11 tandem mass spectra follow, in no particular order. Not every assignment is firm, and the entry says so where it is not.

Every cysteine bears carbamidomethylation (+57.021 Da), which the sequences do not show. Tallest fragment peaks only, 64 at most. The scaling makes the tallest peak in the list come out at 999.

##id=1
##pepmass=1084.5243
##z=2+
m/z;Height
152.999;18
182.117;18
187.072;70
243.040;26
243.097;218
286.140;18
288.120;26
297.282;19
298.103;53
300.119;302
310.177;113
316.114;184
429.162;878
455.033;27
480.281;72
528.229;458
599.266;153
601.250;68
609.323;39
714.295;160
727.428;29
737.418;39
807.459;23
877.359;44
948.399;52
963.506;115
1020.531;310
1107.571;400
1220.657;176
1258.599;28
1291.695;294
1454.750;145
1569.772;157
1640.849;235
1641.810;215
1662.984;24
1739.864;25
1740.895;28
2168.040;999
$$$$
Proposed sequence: (+42.01)-AEGEVADYALSGPEKEGLYK (prob. 0.99)
Share of listed intensity explained: 87%; Bond coverage: 15 of 19; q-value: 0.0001; Species: Nitrososphaera viennensis; Measured neutral mass: 2167.034 Da; Residues the ladder does not order: A1-E2, P13-E14, G17-L18, Y19-K20
Annotation: y2+ 310.177 | y4+ 480.281 | y5+ 609.323 | y6+ 737.418 | y8+ 963.506 | y9+ 1020.531 | y10+ 1107.571 | y11+ 1220.657 | y12+ 1291.695 | y13+ 1454.750 | y14+ 1569.772 | y16+ 1739.864 | b2+ 243.097 | b3+ 300.119 | b4+ 429.162 | b5+ 528.229 | b6+ 599.266 | b7+ 714.295 | b8+ 877.359 | b9+ 948.399 | precursor+ 2168.040 | int(EG) 187.072 | int(GEV) 286.140 | int(EGE-H2O) 298.103 | int(EGE) 316.114

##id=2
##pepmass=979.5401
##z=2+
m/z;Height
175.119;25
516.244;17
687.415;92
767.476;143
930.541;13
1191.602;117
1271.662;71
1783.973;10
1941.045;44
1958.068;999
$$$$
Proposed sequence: RIVVIADYPEDGTQLLR (prob. 0.90)
Share of listed intensity explained: 96%; Bond coverage: 4 of 16; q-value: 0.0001; Species: Nitrososphaera viennensis; Measured neutral mass: 1957.066 Da; Residues the ladder does not order: R1-D7, P9-D11, G12-L16
Annotation: y1+ 175.119 | y6+ 687.415 | y10+ 1191.602 | b7+ 767.476 | b8+ 930.541 | b11+ 1271.662 | b16+ 1783.973 | precursor+ 1958.068

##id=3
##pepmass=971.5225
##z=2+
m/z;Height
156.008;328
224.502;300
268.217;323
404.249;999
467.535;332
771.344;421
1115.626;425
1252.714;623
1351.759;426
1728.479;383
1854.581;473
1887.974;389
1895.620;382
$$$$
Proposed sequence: LANEYVHDAIKNAVTVGK (prob. 0.60)
Measured neutral mass: 1941.030 Da
Annotation: y4+ 404.249 | y11+ 1115.626 | y12+ 1252.714 | y13+ 1351.759

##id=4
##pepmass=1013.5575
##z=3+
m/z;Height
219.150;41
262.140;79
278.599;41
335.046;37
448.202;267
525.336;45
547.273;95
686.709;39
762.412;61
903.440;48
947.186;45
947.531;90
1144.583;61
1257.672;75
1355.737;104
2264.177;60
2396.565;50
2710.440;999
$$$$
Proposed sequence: TVKPVFNLNDDIIRGVLAGINELVGEDK (prob. 0.90)
Share of listed intensity explained: 79%; Bond coverage: 8 of 27; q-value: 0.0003; Species: Nitrososphaera viennensis; Measured neutral mass: 3037.651 Da; Residues the ladder does not order: T1-K3, P4-V5, F6-V16, A18-I20, N21-L23, G25-E26, D27-K28
Annotation: y2+ 262.140 | y4+ 448.202 | y5+ 547.273 | y8+ 903.440 | y11+ 1144.583 | y12+ 1257.672 | y25+ 2710.440 | y25++ 1355.737 | b5+ 525.336

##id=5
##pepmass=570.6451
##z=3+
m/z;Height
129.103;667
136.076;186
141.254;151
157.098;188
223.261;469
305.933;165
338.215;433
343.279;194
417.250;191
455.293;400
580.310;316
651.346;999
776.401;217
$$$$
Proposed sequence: GVQYGTLGVALAYLER (prob. 0.90)
Share of listed intensity explained: 60%; Bond coverage: 5 of 15; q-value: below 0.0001; Species: Nitrososphaera viennensis; Measured neutral mass: 1708.913 Da; Residues the ladder does not order: G1-V2, Q3-G8, V9-L11, L14-R16
Annotation: y3+ 417.250 | y4+ 580.310 | y5+ 651.346 | b2+ 157.098 | b8+ 776.401 | a2+ 129.103 | imm Y 136.076

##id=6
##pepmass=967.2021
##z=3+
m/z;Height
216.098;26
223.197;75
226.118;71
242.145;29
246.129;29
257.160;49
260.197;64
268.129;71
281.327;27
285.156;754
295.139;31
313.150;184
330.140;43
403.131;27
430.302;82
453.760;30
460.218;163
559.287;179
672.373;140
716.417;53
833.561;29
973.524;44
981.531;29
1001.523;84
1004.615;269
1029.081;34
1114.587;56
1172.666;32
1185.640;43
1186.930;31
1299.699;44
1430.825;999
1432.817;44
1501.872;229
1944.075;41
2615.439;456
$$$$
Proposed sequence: NGIPSQFVLSQNIAPDLTPSKYVGILK (prob. 0.90)
Share of listed intensity explained: 83%; Bond coverage: 8 of 26; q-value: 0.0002; Species: Nitrososphaera viennensis; Measured neutral mass: 2898.584 Da; Residues the ladder does not order: N1-I3, P4-V8, S10-I13, P15-T18, P19-V23, G24-I25, L26-K27
Annotation: y2+ 260.197 | y4+ 430.302 | y9+ 1004.615 | y13+ 1430.825 | y14+ 1501.872 | y18+ 1944.075 | y19++ 1029.081 | y24+ 2615.439 | b3+ 285.156 | b3-NH3+ 268.129 | a3+ 257.160 | int(SQ) 216.098 | int(PSQ-H2O) 295.139 | int(PSQ) 313.150 | int(SQN) 330.140 | int(PSQF) 460.218 | int(PSQFV) 559.287 | int(PSQFVL) 672.373

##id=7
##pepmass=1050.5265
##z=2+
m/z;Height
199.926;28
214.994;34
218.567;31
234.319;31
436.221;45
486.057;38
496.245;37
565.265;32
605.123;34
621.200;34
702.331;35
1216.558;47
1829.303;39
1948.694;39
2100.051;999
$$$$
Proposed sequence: LAAEEKELYHTIHEASMK (prob. 0.60)
Measured neutral mass: 2099.038 Da
Annotation: y4+ 436.221 | y5+ 565.265 | y6+ 702.331 | y10+ 1216.558 | b5-H2O+ 496.245 | precursor+ 2100.051

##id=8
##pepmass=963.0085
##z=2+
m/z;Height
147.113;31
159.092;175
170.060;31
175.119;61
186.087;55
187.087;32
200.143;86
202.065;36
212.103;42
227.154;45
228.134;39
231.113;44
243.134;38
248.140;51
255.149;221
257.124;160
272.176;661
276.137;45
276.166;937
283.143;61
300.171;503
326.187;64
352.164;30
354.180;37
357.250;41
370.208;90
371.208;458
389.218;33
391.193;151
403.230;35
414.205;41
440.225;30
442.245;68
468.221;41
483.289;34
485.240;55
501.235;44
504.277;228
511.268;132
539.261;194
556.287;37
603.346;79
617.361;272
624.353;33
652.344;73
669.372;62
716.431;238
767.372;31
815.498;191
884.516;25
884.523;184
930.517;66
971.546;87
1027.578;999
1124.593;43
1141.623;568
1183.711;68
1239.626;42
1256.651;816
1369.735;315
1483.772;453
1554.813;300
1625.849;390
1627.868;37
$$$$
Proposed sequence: WLAANLDNPDVVILDTR (prob. 0.99)
Share of listed intensity explained: 82%; Bond coverage: 15 of 16; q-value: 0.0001; Species: Nitrososphaera viennensis; Measured neutral mass: 1924.002 Da; Residues the ladder does not order: W1-L2
Annotation: y1+ 175.119 | y2+ 276.166 | y3+ 391.193 | y4+ 504.277 | y5+ 617.361 | y6+ 716.431 | y7+ 815.498 | y8+ 930.517 | y9+ 1027.578 | y10+ 1141.623 | y11+ 1256.651 | y12+ 1369.735 | y13+ 1483.772 | y14+ 1554.813 | y15+ 1625.849 | b2+ 300.171 | b3+ 371.208 | b4+ 442.245 | b5+ 556.287 | b6+ 669.372 | y10-NH3+ 1124.593 | y11-NH3+ 1239.626 | b5-NH3+ 539.261 | b6-NH3+ 652.344 | b7-NH3+ 767.372 | a2+ 272.176 | int(AN) 186.087 | int(NP) 212.103 | int(NL) 228.134 | int(AAN) 257.124 | int(LAAN) 370.208 | imm W 159.092

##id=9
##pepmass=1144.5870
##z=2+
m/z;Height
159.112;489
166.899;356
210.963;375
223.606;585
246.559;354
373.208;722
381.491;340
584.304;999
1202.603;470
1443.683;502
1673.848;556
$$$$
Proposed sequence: SVESIVTELQTIVSSMPNPEK (prob. 0.60)
Measured neutral mass: 2287.159 Da
Annotation: y3+ 373.208 | y5+ 584.304 | y11+ 1202.603 | y15+ 1673.848 | a2+ 159.112

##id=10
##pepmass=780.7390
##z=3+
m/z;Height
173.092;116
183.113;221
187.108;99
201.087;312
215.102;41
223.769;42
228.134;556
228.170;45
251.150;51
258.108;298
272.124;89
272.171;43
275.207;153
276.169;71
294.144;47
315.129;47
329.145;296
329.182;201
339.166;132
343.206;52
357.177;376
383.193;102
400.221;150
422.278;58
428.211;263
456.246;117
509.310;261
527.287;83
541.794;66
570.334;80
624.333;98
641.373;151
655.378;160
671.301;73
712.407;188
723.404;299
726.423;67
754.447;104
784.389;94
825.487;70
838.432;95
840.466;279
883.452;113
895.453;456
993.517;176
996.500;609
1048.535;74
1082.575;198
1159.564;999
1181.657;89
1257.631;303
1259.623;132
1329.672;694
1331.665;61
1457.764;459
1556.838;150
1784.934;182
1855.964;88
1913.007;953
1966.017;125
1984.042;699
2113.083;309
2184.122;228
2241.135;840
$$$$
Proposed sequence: VGAEAGADIVKAVYTGDVDSFKK (prob. 0.99)
Share of listed intensity explained: 82%; Bond coverage: 21 of 22; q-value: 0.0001; Species: Nitrososphaera viennensis; Measured neutral mass: 2339.195 Da; Residues the ladder does not order: none
Annotation: y2+ 275.207 | y3+ 422.278 | y4+ 509.310 | y5+ 624.333 | y6+ 723.404 | y7+ 838.432 | y8+ 895.453 | y9+ 996.500 | y10+ 1159.564 | y12+ 1329.672 | y13+ 1457.764 | y14+ 1556.838 | y16+ 1784.934 | y17+ 1855.964 | y18+ 1913.007 | y19+ 1984.042 | y20+ 2113.083 | y21+ 2184.122 | y22+ 2241.135 | b3+ 228.134 | b4+ 357.177 | b5+ 428.211 | b8+ 671.301 | b9+ 784.389 | b10+ 883.452 | b12+ 1082.575 | b12++ 541.794 | b13+ 1181.657 | y19-H2O+ 1966.017 | y20-NH3++ 1048.535 | b4-H2O+ 339.166 | a4+ 329.182 | a5+ 400.221 | int(AE-CO) 173.092 | int(DV-CO) 187.108 | int(AE) 201.087 | int(DV) 215.102 | int(VK) 228.170 | int(GAE) 258.108 | int(AEA) 272.124 | int(FK) 276.169 | int(AGAD) 315.129 | int(GAEA) 329.145

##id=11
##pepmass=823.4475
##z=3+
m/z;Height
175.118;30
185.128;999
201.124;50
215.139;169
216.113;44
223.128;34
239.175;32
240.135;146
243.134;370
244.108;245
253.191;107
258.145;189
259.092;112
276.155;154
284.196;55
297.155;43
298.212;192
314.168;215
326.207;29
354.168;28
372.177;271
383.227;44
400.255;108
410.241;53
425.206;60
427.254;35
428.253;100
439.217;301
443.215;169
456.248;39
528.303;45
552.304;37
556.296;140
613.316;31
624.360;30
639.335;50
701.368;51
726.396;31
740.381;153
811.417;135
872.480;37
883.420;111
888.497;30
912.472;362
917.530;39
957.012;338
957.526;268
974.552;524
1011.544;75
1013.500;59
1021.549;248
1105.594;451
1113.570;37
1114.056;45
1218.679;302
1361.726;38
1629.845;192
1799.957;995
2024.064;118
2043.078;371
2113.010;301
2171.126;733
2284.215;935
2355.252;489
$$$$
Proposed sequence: IALEELGIIDRSFVTATSLYEK (prob. 0.99)
Share of listed intensity explained: 67%; Bond coverage: 17 of 21; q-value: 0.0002; Species: Nitrososphaera viennensis; Measured neutral mass: 2467.321 Da; Residues the ladder does not order: I9-D10, R11-F13, E21-K22
Annotation: y2+ 276.155 | y3+ 439.217 | y4+ 552.304 | y5+ 639.335 | y6+ 740.381 | y7+ 811.417 | y8+ 912.472 | y9+ 1011.544 | y12++ 701.368 | y14+ 1629.845 | y16+ 1799.957 | y17++ 957.012 | y18++ 1021.549 | y19+ 2171.126 | y20+ 2284.215 | y21+ 2355.252 | b2+ 185.128 | b3+ 298.212 | b4+ 427.254 | b5+ 556.296 | b7+ 726.396 | y2-H2O+ 258.145 | y18-H2O+ 2024.064 | a5+ 528.303 | int(VT) 201.124 | int(LE-CO) 215.139 | int(LE) 243.134 | int(EE) 259.092 | int(LGI) 284.196 | int(LEE-H2O) 354.168 | int(LEE) 372.177 | int(ALEE) 443.215

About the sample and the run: This sample is of Nitrososphaera viennensis EN76 origin. Protease used: trypsin. Spectra from Q Exactive Plus. Where isotope peaks gave a fragment's charge, it was converted to its singly charged m/z.